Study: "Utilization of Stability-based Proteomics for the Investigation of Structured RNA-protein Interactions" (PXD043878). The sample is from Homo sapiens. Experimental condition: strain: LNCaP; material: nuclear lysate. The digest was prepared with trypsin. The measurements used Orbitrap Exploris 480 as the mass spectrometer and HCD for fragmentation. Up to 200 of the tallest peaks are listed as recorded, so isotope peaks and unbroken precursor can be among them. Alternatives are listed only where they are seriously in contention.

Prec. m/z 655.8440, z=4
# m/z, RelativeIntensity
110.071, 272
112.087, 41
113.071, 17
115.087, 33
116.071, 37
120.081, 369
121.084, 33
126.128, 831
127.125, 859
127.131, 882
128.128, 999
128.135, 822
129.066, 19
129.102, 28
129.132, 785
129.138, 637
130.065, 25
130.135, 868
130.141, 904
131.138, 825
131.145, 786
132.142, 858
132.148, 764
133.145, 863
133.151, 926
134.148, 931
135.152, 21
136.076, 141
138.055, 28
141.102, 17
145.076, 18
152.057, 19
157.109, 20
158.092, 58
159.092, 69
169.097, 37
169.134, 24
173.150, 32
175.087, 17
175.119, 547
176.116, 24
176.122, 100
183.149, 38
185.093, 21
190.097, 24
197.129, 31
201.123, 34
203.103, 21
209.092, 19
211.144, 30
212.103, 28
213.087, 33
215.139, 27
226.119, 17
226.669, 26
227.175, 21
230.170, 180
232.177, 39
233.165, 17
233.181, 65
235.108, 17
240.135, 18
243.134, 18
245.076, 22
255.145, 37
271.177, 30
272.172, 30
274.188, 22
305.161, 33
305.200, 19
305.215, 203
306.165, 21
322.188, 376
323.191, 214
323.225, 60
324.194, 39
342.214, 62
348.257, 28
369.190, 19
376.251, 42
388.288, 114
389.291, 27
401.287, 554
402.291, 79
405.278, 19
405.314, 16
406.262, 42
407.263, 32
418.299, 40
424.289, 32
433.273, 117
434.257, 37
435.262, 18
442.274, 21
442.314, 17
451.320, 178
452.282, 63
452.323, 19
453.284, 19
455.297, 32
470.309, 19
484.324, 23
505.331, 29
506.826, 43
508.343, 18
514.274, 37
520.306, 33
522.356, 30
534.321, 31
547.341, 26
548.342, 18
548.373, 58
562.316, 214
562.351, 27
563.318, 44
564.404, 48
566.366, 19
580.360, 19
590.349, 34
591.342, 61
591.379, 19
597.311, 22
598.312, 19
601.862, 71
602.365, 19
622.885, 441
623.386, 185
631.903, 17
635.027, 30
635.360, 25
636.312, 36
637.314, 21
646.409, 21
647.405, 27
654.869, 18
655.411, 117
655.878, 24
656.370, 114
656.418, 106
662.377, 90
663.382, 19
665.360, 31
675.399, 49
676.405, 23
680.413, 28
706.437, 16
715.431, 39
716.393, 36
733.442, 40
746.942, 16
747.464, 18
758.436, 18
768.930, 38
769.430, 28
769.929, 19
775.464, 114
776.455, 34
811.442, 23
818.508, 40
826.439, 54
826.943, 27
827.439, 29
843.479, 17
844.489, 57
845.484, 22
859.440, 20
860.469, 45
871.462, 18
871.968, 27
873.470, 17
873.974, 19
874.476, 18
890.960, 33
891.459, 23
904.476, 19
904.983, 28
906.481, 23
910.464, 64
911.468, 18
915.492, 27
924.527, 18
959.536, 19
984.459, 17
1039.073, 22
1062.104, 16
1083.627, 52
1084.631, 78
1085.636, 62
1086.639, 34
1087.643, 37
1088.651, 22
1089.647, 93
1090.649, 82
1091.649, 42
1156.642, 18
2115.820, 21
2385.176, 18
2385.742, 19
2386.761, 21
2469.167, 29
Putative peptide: (+304.21)-AGELTEDEVERVITIM(+15.99)QNPR
Certainty: 90%
Modifications: a TMTpro tag on the N-terminus and oxidation on M16; Formula: C104[13C]7H187N29[15N]2O39S; Monoisotopic mass: 2619.3499 Da; Error: -1.1 ppm; Cleavages seen: 9 of 19; Taxon: Homo sapiens; Observed mass: 2619.347 Da
Peak identities:
112.087,immonium R-NH3
126.128,reporter ion
127.125,reporter ion
127.131,reporter ion
128.128,reporter ion
128.135,reporter ion
129.132,reporter ion
129.138,reporter ion
130.135,reporter ion
130.141,reporter ion
131.138,reporter ion
131.145,reporter ion
132.142,reporter ion
132.148,reporter ion
133.145,reporter ion
133.151,reporter ion
134.148,reporter ion
135.152,reporter ion
157.109,y1-H2O
158.092,y1-NH3
175.119,y1
176.122,y1 13C
255.145,y2-NH3
272.172,y2
305.215,tag ion
348.257,a1
369.190,y3-NH3
376.251,b1
405.278,a2
433.273,b2
514.274,y4
534.321,a3
562.316,b3
563.318,b3 13C
597.311,y5-CH4SO
647.405,a4
675.399,b4
676.405,b4 13C
758.436,b5-H2O
776.455,b5
811.442,y7-CH4SO
873.470,b13^2+
873.974,b13^2+ 13C
874.476,b13^2+ 13C2
924.527,y8-CH4SO